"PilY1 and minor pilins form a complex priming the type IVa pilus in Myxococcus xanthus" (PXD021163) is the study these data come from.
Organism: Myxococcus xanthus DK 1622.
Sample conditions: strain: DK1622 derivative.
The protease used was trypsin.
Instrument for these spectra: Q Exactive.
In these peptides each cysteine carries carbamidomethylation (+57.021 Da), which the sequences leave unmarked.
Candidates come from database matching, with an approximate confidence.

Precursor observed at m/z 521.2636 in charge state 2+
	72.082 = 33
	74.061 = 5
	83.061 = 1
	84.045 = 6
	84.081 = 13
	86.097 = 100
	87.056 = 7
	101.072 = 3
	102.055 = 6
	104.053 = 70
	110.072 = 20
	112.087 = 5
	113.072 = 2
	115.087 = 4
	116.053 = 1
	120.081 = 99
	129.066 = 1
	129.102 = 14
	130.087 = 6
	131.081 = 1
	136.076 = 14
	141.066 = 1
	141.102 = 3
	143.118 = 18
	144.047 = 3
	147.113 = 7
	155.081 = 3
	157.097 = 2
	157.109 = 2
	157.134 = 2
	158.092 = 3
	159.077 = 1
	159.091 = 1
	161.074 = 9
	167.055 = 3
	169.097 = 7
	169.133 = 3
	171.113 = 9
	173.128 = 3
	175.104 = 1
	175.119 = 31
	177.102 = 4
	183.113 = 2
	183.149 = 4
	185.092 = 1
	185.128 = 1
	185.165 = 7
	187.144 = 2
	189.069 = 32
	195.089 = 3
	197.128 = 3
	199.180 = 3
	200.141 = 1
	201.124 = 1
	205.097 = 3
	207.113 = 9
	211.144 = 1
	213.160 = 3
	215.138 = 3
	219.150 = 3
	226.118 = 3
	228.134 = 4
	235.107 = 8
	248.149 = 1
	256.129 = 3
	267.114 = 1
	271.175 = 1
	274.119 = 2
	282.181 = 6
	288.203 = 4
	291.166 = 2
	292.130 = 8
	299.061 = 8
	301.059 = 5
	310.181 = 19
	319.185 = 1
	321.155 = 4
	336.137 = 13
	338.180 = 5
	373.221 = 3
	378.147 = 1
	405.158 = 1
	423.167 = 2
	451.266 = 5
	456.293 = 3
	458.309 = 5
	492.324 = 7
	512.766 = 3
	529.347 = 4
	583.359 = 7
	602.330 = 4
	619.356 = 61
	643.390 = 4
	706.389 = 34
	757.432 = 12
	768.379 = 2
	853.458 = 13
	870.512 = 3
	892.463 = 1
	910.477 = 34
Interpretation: MGFSPALYR (99%)
Modifications: none
Precursor mass error: +1.3 ppm
Intensity explained: 67%
Bonds covered: 7 of 8
Protein: Acetyltransferase, GNAT family (MXAN_4594, Q1D3L1)
Order not fixed by the main ion series: P5-A6
Identified fragments:
86.10 L/I immonium
120.08 F immonium
104.05 M immonium
619.36 y5
910.48 y8
706.39 y6
189.07 b2
175.12 y1
310.18 y5 2+
136.08 Y immonium
853.46 y7
336.14 b3
207.11 internal FS-CO
161.07 a2
292.13 internal GFS
235.11 internal FS
169.10 internal PA
282.18 internal PAL
451.27 y3
112.09 R-NH3 immonium
338.18 y2
177.10 internal GF-CO
321.16 y2-NH3
602.33 y5-NH3
256.13 internal SPA
205.10 internal GF
158.09 y1-NH3
141.10 internal PA-CO
157.10 internal SP-CO
157.11 y1-H2O
274.12 internal GFS-H2O
423.17 b4
157.13 internal AL-CO
892.46 y8-H2O
185.13 internal AL
185.09 internal SP
405.16 b4-H2O